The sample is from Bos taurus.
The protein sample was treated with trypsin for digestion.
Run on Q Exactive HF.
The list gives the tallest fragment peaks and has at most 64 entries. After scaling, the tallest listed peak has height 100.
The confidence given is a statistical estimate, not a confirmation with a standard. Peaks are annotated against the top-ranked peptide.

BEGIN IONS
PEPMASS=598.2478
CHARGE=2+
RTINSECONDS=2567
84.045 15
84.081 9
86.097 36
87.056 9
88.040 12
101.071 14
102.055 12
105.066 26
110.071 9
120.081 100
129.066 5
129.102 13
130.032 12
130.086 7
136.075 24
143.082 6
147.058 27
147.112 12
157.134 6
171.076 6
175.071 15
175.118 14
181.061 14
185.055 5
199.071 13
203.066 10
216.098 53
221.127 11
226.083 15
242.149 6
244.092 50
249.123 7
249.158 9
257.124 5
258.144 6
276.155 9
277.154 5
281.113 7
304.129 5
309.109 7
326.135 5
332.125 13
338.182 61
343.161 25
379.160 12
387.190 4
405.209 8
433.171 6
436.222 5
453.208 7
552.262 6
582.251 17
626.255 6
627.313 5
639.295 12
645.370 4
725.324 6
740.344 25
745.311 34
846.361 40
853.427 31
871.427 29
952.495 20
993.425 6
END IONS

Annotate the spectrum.
immonium E-H2O = 84.045; a1 = 88.040; immonium E = 102.055; immonium F = 120.081; immonium Y = 136.075; a2 = 175.071; y1 = 175.118; b2-H2O = 185.055; b2 = 203.066; b3-H2O = 332.125; y2 = 338.182; b4-H2O = 433.171; y3 = 453.208; y4 = 582.251; y5 = 745.311; y6 = 846.361; y7 = 993.425

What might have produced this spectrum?
DSFTYEDYR (99%)
Probably mixed in: NEVITSFEEK (2+), giving y1 = 147.112; b2 = 244.092; y2 = 276.155; b3 = 343.161; y4 = 552.262; y5 = 639.295; y6 = 740.344; y7 = 853.427; y8 = 952.495